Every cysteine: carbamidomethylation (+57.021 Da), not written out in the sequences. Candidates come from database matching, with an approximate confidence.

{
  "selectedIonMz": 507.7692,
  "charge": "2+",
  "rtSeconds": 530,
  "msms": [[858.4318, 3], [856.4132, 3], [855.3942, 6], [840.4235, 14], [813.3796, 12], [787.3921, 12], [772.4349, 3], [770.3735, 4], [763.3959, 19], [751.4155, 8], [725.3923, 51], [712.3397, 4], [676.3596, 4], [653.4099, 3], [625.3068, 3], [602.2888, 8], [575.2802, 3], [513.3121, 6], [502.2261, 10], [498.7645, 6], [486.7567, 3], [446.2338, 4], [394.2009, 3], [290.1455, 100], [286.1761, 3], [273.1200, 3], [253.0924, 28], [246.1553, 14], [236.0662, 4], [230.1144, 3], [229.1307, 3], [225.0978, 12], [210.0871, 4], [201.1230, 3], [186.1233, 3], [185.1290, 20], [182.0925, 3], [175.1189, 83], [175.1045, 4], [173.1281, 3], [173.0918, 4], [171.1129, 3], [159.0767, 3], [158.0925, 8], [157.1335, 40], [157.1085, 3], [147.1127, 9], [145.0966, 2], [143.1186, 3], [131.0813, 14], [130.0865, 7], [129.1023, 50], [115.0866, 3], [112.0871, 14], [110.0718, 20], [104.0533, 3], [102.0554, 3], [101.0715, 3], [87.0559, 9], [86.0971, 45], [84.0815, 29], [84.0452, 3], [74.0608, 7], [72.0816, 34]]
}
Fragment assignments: 175.12 y1 +R | 290.15 y2 +D | 502.23 y4 +PD | 185.13 b2 +AL | 286.18 b3 +T | 513.31 b5 +AR | 725.39 b7 +PD | 840.42 b8 +D | 157.11 y1-H2O | 158.09 y1-NH3 | 273.12 y2-NH3 | 712.34 y6-NH3 | 813.38 y7-NH3 | 157.13 a2 | 498.76 precursor-H2O++ | 145.10 int(TA-CO) | 173.09 int(TA) | 74.06 immonium T | 86.10 immonium L/I | 112.09 immonium R-NH3
ID: ALTARPDDR [99%]
Backbone bonds with an ion: 5 of 8
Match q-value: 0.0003
Protein: Serine/threonine protein kinase (MXAN_7208, Q1CWA2)
Taxon: Myxococcus xanthus
Measured neutral mass: 1013.524 Da

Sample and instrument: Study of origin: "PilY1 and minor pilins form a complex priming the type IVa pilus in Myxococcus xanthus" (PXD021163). In terms of species, the sample is from Myxococcus xanthus DK 1622. Conditions of this sample: strain: DK1622 derivative. The protein sample was treated with trypsin for digestion. The instrument in this experiment was Q Exactive.